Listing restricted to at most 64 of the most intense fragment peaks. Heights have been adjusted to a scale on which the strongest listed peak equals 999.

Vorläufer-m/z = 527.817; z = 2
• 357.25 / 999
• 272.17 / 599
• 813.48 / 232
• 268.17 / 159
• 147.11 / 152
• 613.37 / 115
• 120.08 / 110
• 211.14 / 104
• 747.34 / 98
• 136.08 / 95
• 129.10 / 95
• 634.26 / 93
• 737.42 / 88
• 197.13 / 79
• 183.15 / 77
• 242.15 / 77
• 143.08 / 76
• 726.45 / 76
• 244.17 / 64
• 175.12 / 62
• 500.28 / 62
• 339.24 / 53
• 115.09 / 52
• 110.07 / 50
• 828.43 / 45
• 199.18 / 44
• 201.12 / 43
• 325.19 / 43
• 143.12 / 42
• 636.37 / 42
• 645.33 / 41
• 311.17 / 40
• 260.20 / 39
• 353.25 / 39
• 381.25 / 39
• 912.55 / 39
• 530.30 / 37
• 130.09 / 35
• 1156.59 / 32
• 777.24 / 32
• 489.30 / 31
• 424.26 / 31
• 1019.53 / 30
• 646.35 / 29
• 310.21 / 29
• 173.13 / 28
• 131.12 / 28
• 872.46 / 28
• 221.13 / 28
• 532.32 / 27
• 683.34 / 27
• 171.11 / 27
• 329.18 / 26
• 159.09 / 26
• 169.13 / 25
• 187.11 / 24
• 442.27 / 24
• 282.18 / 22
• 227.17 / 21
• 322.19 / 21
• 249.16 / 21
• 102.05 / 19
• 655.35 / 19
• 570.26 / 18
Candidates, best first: {"AAVSLILDPR": "99%"}
Mods: none | Elemental formula: C47H83N13O14 | Calculated monoisotopic mass: 1053.6182 Da | Backbone bonds with an ion: 7 of 9 | Measured neutral mass: 1053.619 Da
Matched peaks:
y2 272.17
y7 813.48
y5 613.37
b3 242.15
b2 143.08
y6 726.45
y1 175.12
y4 500.28
a2 115.09
b4-H2O 311.17
y8 912.55
b5-H2O 424.26
b4 329.18
b5 442.27

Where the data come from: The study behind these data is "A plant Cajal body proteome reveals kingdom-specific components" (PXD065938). The sample was sourced from Nicotiana benthamiana. Proteins were digested with trypsin. Fragments with a clear isotope pattern were recalculated as singly charged ions.